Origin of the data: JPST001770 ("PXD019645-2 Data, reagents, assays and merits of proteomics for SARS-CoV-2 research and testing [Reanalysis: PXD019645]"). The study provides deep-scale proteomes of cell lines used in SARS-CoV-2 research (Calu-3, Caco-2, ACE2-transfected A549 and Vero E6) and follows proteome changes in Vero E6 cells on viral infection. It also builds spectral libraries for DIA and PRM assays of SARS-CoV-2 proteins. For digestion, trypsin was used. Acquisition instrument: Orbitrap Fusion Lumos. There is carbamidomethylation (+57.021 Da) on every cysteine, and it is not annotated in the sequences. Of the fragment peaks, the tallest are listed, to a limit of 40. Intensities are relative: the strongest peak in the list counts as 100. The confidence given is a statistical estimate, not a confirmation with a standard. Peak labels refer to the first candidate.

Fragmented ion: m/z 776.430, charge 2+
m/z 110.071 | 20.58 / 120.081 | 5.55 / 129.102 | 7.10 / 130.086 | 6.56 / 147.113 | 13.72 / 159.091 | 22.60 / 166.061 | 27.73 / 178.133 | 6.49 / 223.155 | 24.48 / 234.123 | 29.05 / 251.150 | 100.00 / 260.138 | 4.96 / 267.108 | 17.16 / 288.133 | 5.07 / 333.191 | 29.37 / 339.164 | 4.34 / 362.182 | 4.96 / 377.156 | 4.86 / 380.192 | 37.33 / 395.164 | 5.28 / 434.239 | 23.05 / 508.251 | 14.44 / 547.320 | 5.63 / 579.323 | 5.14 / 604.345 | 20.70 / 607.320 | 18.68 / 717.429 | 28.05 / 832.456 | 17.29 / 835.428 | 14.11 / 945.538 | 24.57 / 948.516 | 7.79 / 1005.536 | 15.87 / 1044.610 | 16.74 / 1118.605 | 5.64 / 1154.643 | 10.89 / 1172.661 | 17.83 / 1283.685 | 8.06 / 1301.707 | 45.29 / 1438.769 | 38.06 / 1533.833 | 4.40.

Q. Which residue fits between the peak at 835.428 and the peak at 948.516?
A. The spacing comes out at 113.088. That corresponds to leucine or isoleucine (L/I), residue mass 113.084.

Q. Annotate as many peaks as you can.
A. 147.11 [y1], 333.19 [y2], 434.24 [y3], 547.32 [y4], 604.35 [y5], 717.43 [y6], 832.46 [y7], 945.54 [y8], 1044.61 [y9], 1172.66 [y10], 1301.71 [y11], 1438.77 [y12], 251.15 [b2], 380.19 [b3], 508.25 [b4], 607.32 [b5], 835.43 [b7], 948.52 [b8], 1005.54 [b9], 129.10 [y1-H2O], 130.09 [y1-NH3], 362.18 [b3-H2O], 223.16 [a2], 579.32 [a5], 260.14 [int TW-CO], 267.11 [int HE], 288.13 [int TW], 377.16 [int HEQ-H2O], 395.16 [int HEQ], 110.07 [imm. H], 159.09 [imm. W]

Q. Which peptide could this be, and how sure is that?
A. LHEQVLDLGLTWK
Probability correct: 0.99